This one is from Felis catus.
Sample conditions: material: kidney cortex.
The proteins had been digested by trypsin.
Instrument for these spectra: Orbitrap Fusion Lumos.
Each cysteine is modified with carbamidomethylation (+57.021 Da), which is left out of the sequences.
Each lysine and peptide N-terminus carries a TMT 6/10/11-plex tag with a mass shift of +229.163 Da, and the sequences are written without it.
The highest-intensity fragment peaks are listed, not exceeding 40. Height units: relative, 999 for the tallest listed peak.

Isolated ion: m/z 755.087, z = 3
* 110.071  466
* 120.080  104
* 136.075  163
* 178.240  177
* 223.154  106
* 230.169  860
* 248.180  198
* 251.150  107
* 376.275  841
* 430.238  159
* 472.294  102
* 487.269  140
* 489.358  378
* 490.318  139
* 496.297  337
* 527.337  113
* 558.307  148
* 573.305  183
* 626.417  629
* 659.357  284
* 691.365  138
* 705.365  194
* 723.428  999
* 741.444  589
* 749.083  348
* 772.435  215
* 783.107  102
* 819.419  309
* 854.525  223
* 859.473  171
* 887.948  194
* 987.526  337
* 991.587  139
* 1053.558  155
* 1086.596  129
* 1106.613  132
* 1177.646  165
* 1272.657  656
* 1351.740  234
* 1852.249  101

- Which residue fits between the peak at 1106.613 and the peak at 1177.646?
  Between the peaks lies a gap of 71.033, matching alanine (A), for which the residue mass is 71.037.

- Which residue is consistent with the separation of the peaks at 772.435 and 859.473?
  For a gap of 87.038, the match is serine (S), with residue mass 87.032.

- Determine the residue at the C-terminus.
  Lysine, written K.

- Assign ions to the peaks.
  376.275	y1
489.358	y2
626.417	y3
741.444	y4
854.525	y5
991.587	y6
496.297	y6++
1106.613	y7
1177.646	y8
487.269	b2
558.307	b3
659.357	b4
772.435	b5
859.473	b6
987.526	b7
1086.596	b8
1272.657	b10
705.365	b11++
819.419	b13++
887.948	b14++
723.428	y4-H2O
749.083	precursor-H2O+++
223.154	internal HL-CO
251.150	internal HL
110.071	immonium H
230.169	whole tag

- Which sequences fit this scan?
  * QEATLSQVADHLDHIK 0.99

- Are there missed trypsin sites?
  Zero.